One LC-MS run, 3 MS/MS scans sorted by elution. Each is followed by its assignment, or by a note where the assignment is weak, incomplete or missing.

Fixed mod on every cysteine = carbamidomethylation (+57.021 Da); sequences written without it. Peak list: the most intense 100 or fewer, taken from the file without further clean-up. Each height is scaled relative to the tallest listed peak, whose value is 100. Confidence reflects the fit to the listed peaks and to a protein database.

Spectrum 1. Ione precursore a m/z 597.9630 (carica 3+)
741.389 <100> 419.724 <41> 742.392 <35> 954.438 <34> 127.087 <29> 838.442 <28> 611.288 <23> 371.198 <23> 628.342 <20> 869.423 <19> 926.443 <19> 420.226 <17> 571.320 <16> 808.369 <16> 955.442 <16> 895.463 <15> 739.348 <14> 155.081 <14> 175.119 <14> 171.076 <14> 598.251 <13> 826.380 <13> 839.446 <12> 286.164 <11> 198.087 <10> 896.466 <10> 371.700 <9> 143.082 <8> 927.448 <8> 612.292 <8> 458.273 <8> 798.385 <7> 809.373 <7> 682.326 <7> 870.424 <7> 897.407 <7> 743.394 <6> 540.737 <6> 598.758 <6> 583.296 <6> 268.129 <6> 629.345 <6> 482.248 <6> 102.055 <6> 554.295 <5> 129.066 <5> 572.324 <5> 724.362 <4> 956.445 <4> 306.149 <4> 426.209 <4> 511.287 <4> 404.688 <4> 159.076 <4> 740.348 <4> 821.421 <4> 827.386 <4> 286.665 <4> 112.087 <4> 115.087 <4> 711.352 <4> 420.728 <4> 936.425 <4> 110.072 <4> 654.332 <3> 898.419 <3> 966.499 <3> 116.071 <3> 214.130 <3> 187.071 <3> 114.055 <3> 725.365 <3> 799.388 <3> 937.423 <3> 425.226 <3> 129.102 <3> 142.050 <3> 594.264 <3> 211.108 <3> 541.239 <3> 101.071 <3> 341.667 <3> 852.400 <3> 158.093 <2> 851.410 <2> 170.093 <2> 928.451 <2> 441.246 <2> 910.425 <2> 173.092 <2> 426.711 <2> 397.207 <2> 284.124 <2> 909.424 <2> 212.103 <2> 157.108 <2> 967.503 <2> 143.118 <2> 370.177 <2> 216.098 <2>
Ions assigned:
* 175.12 = y1 +R
* 458.27 = y4 +P[Oxidation]GL
* 571.32 = y5 +P[Oxidation]
* 286.16 = y5++
* 628.34 = y6 +G
* 741.39 = y7 +P[Oxidation]
* 371.20 = y7++
* 838.44 = y8 +P
* 419.72 = y8++
* 895.46 = y9 +G
* 966.50 = y10 +A
* 214.13 = b2 +RG
* 425.23 = b4 +PN
* 482.25 = b5 +G
* 611.29 = b6 +E
* 306.15 = b6++
* 682.33 = b7 +A
* 341.67 = b7++
* 739.35 = b8 +G
* 370.18 = b8++
* 826.38 = b9 +S
* 954.44 = b11 +AG
* 157.11 = y1-H2O
* 158.09 = y1-NH3
* 441.25 = y4-NH3
* 554.30 = y5-NH3
* 724.36 = y7-NH3
* 821.42 = y8-NH3
* 594.26 = b6-NH3
* 808.37 = b9-H2O
* 404.69 = b9-H2O++
* 936.43 = b11-H2O
* 583.30 = a6
* 654.33 = a7
* 711.35 = a8
* 798.39 = a9
* 926.44 = a11
* 101.07 = internal AG-CO
* 127.09 = internal GP-CO
* 129.07 = internal AG
* 143.08 = internal P[Oxidation]G-CO
* 155.08 = internal GP
* 159.08 = internal SA
* 171.08 = internal P[Oxidation]G
* 187.07 = internal GE
* 198.09 = internal AGS-H2O
* 211.11 = internal PP[Oxidation]
* 212.10 = internal PN
* 216.10 = internal AGS
* 268.13 = internal GPP[Oxidation]
* 284.12 = internal P[Oxidation]GP[Oxidation]
* 397.21 = internal P[Oxidation]P[Oxidation]GL
* 102.06 = E immonium
* 112.09 = R-NH3 immonium
* 286.67 = y5++ 13C
* 371.70 = y7++ 13C
* 420.23 = y8++ 13C
* 420.73 = y8++ 13C2
* 572.32 = y5 13C
* 612.29 = b6 13C
* 629.35 = y6 13C
* 725.37 = y7-NH3 13C
* 740.35 = b8 13C
* 742.39 = y7 13C
* 743.39 = y7 13C2
* 799.39 = a9 13C
* 809.37 = b9-H2O 13C
* 827.39 = b9 13C
* 839.45 = y8 13C
* 896.47 = y9 13C
* 927.45 = a11 13C
* 928.45 = a11 13C2
* 937.42 = b11-H2O 13C
* 955.44 = b11 13C
* 956.45 = b11 13C2
* 967.50 = y10 13C
Proposed sequence: RGPNGEAGSAGPP[Oxidation]GP[Oxidation]P[Oxidation]GLR
Confidence: moderate, 75%

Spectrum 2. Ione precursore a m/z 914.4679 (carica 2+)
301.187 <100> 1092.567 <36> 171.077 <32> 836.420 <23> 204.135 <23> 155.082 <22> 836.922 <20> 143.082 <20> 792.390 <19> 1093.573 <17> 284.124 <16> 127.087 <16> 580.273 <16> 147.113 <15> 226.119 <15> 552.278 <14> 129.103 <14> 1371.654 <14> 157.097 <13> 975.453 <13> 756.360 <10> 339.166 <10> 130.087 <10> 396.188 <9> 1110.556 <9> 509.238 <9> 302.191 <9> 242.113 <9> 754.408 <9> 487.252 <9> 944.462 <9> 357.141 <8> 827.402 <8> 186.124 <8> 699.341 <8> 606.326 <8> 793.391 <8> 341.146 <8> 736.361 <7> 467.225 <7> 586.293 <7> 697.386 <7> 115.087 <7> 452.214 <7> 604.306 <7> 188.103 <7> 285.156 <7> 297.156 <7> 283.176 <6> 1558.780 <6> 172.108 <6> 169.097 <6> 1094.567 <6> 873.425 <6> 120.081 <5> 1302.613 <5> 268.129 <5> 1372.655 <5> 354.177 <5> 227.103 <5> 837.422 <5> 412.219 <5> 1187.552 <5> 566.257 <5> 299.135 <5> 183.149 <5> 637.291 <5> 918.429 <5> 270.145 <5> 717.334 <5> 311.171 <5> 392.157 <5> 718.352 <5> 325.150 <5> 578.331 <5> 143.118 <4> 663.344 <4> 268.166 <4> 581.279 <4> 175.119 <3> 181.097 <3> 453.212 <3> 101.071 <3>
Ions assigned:
* 147.11 = y1 +K
* 204.14 = y2 +G
* 301.19 = y3 +P
* 487.25 = y5 +GE
* 697.39 = y7 +PL
* 754.41 = y8 +G
* 1092.57 = y12
* 1558.78 = y18
* 836.42 = y19++ +P[Oxidation]
* 157.10 = b2 +VG
* 270.15 = b3 +P[Oxidation]
* 736.36 = b9
* 130.09 = y1-NH3
* 186.12 = y2-H2O
* 283.18 = y3-H2O
* 412.22 = y4-H2O
* 718.35 = b9-H2O
* 129.10 = a2
* 226.12 = internal GPA
* 242.11 = internal GAP[Oxidation]
* 268.13 = internal P[Oxidation]GP
* 268.17 = internal GPL
* 284.12 = internal GP[Oxidation]P[Oxidation]
* 297.16 = internal PAGA
* 299.14 = internal GAP[Oxidation]G
* 339.17 = internal P[Oxidation]GPA
* 341.15 = internal GP[Oxidation]P[Oxidation]G
* 396.19 = internal P[Oxidation]GPAG
* 452.21 = internal P[Oxidation]P[Oxidation]GPA
* 467.23 = internal P[Oxidation]GPAGA
* 509.24 = internal P[Oxidation]P[Oxidation]GPAG
* 302.19 = y3 13C
* 836.92 = y19++ 13C
* 837.42 = y19++ 13C2
* 1093.57 = y12 13C
* 1094.57 = y12 13C2
Proposed sequence: VGP[Oxidation]P[Oxidation]GPAGAP[Oxidation]GPAGPLGEPGK
Confidence: very weak, 35%

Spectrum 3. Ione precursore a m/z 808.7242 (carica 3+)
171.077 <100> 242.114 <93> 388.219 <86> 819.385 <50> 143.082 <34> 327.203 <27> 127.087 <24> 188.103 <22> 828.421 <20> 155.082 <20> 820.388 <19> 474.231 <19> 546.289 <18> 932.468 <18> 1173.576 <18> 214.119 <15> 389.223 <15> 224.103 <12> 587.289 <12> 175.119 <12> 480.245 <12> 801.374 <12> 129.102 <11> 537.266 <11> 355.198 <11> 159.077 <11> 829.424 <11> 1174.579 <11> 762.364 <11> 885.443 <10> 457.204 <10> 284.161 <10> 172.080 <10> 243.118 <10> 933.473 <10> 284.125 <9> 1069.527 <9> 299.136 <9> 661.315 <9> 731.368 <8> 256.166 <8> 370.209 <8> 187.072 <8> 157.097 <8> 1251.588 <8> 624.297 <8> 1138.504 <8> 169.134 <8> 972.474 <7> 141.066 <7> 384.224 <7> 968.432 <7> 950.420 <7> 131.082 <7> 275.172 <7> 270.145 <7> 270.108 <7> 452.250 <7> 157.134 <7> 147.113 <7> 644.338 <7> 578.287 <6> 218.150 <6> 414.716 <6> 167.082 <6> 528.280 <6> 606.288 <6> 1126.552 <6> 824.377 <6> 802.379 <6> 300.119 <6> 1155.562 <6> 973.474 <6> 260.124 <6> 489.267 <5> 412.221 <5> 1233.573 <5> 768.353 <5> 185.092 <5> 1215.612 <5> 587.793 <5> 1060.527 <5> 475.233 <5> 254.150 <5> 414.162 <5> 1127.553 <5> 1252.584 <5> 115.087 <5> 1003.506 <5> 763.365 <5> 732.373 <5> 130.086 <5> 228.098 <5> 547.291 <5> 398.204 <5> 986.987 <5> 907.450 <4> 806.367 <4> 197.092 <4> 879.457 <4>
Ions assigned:
* 147.11 = y1 +K
* 218.15 = y2 +A
* 275.17 = y3 +G
* 388.22 = y4 +P[Oxidation]
* 489.27 = y5 +T
* 546.29 = y6 +G
* 661.32 = y7 +D
* 762.36 = y8 +T
* 819.39 = y9 +G
* 932.47 = y10 +I
* 1003.51 = y11 +A
* 1060.53 = y12 +G
* 1173.58 = y13 +P[Oxidation]
* 587.29 = y13++
* 187.07 = b2 +GE
* 824.38 = b9
* 968.43 = b11 +GS
* 1138.50 = b13 +P[Oxidation]G
* 1251.59 = b14 +L
* 129.10 = y1-H2O
* 130.09 = y1-NH3
* 370.21 = y4-H2O
* 528.28 = y6-H2O
* 801.37 = y9-H2O
* 1155.56 = y13-H2O
* 578.29 = y13-H2O++
* 270.11 = b3-H2O
* 806.37 = b9-H2O
* 950.42 = b11-H2O
* 1233.57 = b14-H2O
* 159.08 = a2
* 260.12 = a3
* 242.11 = internal P[Oxidation]GA
* 270.15 = internal GP[Oxidation]V
* 284.13 = internal P[Oxidation]GP[Oxidation]
* 284.16 = internal P[Oxidation]GL
* 355.20 = internal LP[Oxidation]GA
* 412.22 = internal P[Oxidation]GAIG
* 480.25 = internal PP[Oxidation]GP[Oxidation]V
* 537.27 = internal PP[Oxidation]GP[Oxidation]VG
* 243.12 = internal P[Oxidation]GA 13C
* 389.22 = y4 13C
* 547.29 = y6 13C
* 587.79 = y13++ 13C
* 763.37 = y8 13C
* 802.38 = y9-H2O 13C
* 820.39 = y9 13C
* 933.47 = y10 13C
* 1174.58 = y13 13C
* 1252.58 = b14 13C
Proposed sequence: GETGPP[Oxidation]GP[Oxidation]VGSP[Oxidation]GLP[Oxidation]GAIGTDGTP[Oxidation]GAK
Confidence: very weak, 35%
Other possibilities: GETGP[Oxidation]P[Oxidation]GPVGSP[Oxidation]GLP[Oxidation]GAIGTDGTP[Oxidation]GAK (very weak, 35%)

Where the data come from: The sample derives from Homo sapiens. Laser capture microdissection of IFM or fascicle from 8 µm longitudinal sections, in-solution tryptic digestion, nanoLC (Ultimate 3000) on Q Exactive Orbitrap MS/MS. Experimental condition: material: Achilles tendon; extract: fascicle (laser capture). The digest was prepared with trypsin. Acquisition instrument: Q Exactive.